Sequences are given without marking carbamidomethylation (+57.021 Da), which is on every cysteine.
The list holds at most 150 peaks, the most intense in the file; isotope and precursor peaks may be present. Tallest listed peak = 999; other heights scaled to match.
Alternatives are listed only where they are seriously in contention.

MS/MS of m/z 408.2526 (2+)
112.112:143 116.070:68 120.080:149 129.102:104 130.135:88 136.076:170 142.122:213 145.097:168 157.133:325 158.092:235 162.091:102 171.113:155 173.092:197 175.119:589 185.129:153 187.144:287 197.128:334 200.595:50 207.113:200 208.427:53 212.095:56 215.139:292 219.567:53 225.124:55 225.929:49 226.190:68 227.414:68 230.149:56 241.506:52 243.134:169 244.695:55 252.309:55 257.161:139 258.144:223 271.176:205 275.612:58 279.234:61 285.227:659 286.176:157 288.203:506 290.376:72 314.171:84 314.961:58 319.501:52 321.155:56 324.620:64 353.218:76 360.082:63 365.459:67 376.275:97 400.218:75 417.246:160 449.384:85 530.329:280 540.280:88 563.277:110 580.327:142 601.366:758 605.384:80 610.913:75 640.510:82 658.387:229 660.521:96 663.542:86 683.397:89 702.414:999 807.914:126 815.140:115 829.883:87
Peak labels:
ion	m/z
y1	175.12
y2	288.20
y3	417.25
y4	530.33
y5	601.37
y6	702.41
b2	215.14
b3	286.18
y1-NH3	158.09
y2-NH3	271.18
y3-NH3	400.22
b2-H2O	197.13
a2	187.14
internal TA-CO	145.10
internal AI-CO	157.13
internal TA	173.09
internal AI	185.13
internal IE-H2O	225.12
internal IE	243.13
internal AIE	314.17
Proposed sequence: ITAIELR, 99%
PTMs: none
Elemental formula: C36H66N10O11
Backbone bonds with an ion: 6 of 6
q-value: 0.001
Taxon: Mytilus galloprovincialis
Precursor neutral mass: 814.491 Da
Order taken from the database: none

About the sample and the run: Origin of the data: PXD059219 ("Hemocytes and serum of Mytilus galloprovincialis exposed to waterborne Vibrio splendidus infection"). The sample was prepared from Mytilus galloprovincialis. Recorded for this sample: run type: fraction series; material: hemocytes; tmt mix: 5 control and 5 Vibrio splendidus infected pools; fraction: high pH fraction 2. Digestion of the proteins employed trypsin. Data were collected on LTQ Orbitrap Elite.